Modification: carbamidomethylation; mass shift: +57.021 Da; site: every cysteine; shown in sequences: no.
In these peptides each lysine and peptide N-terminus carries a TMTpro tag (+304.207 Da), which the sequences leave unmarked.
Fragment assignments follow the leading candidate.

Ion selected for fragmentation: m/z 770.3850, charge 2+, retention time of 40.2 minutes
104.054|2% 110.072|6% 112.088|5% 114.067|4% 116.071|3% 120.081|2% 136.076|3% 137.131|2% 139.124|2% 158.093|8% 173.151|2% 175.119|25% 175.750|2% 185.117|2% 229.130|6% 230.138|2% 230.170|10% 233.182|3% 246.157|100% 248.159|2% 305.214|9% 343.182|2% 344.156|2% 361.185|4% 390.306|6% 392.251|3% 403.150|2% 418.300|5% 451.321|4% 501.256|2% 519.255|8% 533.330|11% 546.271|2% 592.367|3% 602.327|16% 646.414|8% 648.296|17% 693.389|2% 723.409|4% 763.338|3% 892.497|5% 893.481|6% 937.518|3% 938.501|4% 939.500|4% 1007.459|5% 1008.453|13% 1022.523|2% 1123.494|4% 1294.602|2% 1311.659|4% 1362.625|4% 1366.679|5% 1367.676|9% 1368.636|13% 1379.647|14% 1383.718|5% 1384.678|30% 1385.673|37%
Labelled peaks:
175.119 y1
246.157 y2
361.185 y3
519.255 y5
648.296 y6
1007.459 y9
418.300 b1
533.330 b2
646.414 b3
158.093 y1-NH3
229.130 y2-NH3
344.156 y3-NH3
390.306 a1
403.150 DEGT internal
104.054 Imm-M
112.088 Imm-R-NH3
305.214 cleaved tag
Assignment: LDLMDEGTDAR (90%)
Cleavages seen: 8 of 10
Neutral mass: 1538.755 Da
Order not fixed by the main ion series: M4-D5, G7-T8

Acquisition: The biological source of the sample is Mus musculus. Recorded for this sample: material: medial prefrontal cortex. The digestion used trypsin. For these measurements the instrument was Orbitrap Fusion Lumos.